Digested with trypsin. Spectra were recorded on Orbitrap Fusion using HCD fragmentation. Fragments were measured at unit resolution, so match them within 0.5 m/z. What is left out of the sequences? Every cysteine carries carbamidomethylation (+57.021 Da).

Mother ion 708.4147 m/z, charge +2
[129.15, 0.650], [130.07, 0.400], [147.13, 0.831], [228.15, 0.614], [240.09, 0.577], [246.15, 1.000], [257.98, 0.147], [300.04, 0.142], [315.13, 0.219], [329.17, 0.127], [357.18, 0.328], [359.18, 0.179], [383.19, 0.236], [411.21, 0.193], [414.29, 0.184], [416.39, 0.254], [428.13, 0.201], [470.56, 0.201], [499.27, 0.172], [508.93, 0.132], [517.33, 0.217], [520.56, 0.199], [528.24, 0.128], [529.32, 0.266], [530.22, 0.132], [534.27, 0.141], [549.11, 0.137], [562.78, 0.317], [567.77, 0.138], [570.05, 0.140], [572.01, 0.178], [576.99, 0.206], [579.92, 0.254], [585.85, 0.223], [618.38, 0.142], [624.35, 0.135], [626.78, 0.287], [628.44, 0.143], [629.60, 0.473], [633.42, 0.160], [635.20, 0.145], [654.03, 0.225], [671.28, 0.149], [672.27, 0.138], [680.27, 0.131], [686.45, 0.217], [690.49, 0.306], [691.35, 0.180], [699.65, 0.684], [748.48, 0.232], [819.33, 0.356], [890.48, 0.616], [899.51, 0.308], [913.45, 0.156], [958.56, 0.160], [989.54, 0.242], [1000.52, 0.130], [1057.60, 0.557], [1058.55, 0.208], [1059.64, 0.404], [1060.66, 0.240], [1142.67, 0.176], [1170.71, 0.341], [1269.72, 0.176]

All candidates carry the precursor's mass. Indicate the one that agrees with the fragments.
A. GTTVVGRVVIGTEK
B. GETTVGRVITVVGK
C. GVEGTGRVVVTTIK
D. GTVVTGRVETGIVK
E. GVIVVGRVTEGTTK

D
The number of matched b and y ions is 11 for A, 5 for B, 7 for C, 22 for D and 5 for E.

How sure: secure
Ions assigned: 129.15 = y1-H2O, 147.13 = y1, 228.15 = y2-H2O, 240.09 = b3-H2O, 246.15 = y2, 329.17 = a4, 357.18 = b4, 359.18 = y3, 416.39 = y4, 517.33 = y5, 529.32 = b11^2, 579.92 = y11^2, 585.85 = b12^2, 628.44 = y6-H2O, 629.60 = y12^2, 699.65 = p-H2O^2, 899.51 = b9, 958.56 = y9, 1000.52 = b10, 1057.60 = b11, 1058.55 = b11+i, 1059.64 = y10, 1060.66 = y10+i, 1142.67 = a12, 1170.71 = b12, 1269.72 = b13